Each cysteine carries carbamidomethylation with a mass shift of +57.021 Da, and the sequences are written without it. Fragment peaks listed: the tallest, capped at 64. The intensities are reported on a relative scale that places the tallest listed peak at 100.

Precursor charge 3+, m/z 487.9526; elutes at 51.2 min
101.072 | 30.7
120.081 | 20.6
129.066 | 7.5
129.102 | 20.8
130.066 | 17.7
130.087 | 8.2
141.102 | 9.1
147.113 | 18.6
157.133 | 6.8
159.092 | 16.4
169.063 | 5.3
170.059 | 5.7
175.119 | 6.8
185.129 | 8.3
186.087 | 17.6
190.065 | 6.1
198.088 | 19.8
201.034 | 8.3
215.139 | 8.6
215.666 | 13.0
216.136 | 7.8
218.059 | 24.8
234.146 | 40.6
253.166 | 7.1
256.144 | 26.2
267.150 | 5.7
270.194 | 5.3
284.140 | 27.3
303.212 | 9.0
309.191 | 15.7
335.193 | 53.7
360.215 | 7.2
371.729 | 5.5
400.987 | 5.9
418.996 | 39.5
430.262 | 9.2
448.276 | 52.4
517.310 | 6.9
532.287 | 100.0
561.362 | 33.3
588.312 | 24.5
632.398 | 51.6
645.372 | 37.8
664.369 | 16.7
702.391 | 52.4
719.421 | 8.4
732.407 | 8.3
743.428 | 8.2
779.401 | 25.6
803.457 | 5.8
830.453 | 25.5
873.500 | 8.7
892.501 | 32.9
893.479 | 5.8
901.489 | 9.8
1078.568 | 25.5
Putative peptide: IRFDLGQAILTSK - high, 99%
Theoretical neutral mass: 1460.8351 Da
Error: +0.6 ppm
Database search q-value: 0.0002
Measured neutral mass: 1460.836 Da
Stretches of unproven order: I1-R2, F3-D4
Fragment assignments:
- 101.07: imm Q
- 120.08: imm F
- 129.10: y1-H2O
- 130.09: y1-NH3
- 147.11: y1
- 157.13: AI-CO internal
- 185.13: AI internal
- 186.09: GQ internal
- 215.14: LT internal
- 216.14: y2-H2O
- 234.15: y2
- 253.17: b2-NH3
- 270.19: b2
- 335.19: y3
- 371.73: y7-H2O²⁺
- 430.26: y4-H2O
- 448.28: y4
- 532.29: b4
- 561.36: y5
- 632.40: y6
- 645.37: b5
- 702.39: b6
- 743.43: y7-NH3
- 830.45: b7
- 873.50: a8
- 901.49: b8

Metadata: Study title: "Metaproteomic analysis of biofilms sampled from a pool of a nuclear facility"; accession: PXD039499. Sample conditions: organism: biofilm bacterial community (Sphingomonas, Caulobacter, Acidovorax); material: biofilm scraped from pool wall; setting: storage pool for radioactive materials in a nuclear facility. Proteolysis was carried out with trypsin. Spectrometer: Q Exactive HF.